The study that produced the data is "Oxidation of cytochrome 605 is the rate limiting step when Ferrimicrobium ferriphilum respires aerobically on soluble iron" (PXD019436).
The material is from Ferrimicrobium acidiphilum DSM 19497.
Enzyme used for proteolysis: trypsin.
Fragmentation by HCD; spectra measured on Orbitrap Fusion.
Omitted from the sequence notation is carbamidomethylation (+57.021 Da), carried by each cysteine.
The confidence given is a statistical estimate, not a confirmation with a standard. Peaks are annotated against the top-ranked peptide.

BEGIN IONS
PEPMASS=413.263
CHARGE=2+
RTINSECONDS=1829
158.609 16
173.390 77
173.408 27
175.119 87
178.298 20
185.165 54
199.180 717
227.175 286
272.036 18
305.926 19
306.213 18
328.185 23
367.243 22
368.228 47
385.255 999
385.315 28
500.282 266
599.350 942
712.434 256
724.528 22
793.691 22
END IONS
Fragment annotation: 175.119 [y1]; 385.255 [y3]; 500.282 [y4]; 599.350 [y5]; 712.434 [y6]; 227.175 [b2]; 367.243 [y3-H2O]; 368.228 [y3-NH3]; 199.180 [a2]; 328.185 [int. LVD]
Candidate: LLVDPLR (0.99)
Chemical formula: C38H68N10O10 | Calculated mass: 824.5120 Da | Share of listed intensity explained: 92% | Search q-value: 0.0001 | Protein: Riboflavin biosynthesis protein RibD (ribD2, A0A0D8FST3) | Location: 302-308 | Precursor neutral mass: 824.511 Da | Stretches of unproven order: P5-L6